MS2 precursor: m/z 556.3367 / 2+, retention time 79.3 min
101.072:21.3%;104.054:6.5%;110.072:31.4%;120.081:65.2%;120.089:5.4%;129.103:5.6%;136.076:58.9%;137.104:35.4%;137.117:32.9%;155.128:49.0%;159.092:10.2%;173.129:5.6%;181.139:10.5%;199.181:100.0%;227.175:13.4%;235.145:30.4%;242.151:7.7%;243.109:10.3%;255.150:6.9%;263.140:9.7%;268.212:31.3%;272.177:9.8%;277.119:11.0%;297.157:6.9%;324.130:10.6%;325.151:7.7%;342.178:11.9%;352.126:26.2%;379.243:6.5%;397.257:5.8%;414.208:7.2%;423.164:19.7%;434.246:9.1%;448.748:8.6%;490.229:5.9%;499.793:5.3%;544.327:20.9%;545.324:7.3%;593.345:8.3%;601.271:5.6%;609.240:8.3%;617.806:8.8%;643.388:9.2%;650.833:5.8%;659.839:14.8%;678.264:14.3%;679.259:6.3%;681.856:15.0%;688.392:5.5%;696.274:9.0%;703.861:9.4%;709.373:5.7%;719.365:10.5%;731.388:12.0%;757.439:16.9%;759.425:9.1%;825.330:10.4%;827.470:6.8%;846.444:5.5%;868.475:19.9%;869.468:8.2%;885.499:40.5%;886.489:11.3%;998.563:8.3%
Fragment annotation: 155.128 y(1) +K(+8) | 268.212 y(2) +I | 397.257 y(3) +E | 544.327 y(4) +F | 643.388 y(5) +V | 757.439 y(6) +N | 885.499 y(7) +Q | 998.563 y(8) +I | 499.793 y(8)(2+) | 227.175 b(2) +LI | 137.117 y(1)-18 | 379.243 y(3)-18 | 868.475 y(7)-17 | 434.246 y(7)-18(2+) | 199.181 a(2) | 342.178 internal QNV | 490.229 internal NVFE | 101.072 imm(Q) | 120.081 imm(F)
Potential peptides:
1. LIQNVFEIK(+8) (very high, 99%)
Intensity explained: 47%
Bonds covered: 8 of 8
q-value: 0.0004
Species: Homo sapiens
Residues the ladder does not order: none

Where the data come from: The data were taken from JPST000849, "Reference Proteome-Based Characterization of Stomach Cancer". Derived from Homo sapiens. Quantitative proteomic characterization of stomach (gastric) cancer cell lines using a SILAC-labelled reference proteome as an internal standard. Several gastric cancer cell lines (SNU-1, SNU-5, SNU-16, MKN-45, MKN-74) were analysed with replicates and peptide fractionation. Sample details: strain: SNU-16; material: cells; health: stomach cancer; fraction: fraction 6. Protease: trypsin. Note that the data were acquired on Q Exactive with HCD fragmentation.